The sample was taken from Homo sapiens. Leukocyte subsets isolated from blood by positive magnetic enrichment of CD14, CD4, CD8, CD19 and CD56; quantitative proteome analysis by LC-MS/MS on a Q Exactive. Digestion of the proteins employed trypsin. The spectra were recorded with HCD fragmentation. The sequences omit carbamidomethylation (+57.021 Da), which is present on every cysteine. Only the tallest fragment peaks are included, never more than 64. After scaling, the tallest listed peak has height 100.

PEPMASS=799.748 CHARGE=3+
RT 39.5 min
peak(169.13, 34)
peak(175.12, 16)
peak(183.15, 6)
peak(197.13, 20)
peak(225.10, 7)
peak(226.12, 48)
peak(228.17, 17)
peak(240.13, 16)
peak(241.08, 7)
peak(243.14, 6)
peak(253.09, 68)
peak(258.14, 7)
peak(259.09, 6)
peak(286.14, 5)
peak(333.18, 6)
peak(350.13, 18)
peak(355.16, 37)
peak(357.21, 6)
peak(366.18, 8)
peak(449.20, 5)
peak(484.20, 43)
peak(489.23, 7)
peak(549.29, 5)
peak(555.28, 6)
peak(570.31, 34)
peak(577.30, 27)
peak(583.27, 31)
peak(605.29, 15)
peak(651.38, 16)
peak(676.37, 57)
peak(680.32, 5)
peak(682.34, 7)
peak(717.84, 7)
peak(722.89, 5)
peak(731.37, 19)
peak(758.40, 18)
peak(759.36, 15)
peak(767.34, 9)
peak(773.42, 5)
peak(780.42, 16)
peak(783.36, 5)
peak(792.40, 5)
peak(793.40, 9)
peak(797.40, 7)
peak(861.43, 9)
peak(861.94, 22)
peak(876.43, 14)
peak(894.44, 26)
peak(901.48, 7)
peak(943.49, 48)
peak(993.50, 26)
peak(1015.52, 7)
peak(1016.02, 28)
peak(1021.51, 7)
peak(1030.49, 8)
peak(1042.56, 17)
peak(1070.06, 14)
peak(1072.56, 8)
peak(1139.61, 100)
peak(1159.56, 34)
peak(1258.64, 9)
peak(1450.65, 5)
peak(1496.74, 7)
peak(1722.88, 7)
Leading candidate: VKEGYVPQEEVPVYENKYVK - 0.99
Theoretical neutral mass: 2396.2264 Da
Protein's organism: Homo sapiens
Observed mass: 2396.222 Da
Peak assignments: 228.17 (b2); 350.13 (int. EGY); 355.16 (int. PQE); 357.21 (b3); 449.20 (int. EGYV); 484.20 (int. PQEE); 489.23 (int. PVYE); 570.31 (y9²⁺); 577.30 (b5); 583.27 (int. PQEEV); 651.38 (y5); 676.37 (b6); 680.32 (int. PQEEVP); 731.37 (int. PVYENK); 773.42 (b7); 780.42 (y6); 901.48 (b8); 943.49 (y7); 1042.56 (y8); 1139.61 (y9); 1159.56 (b10); 1258.64 (b11)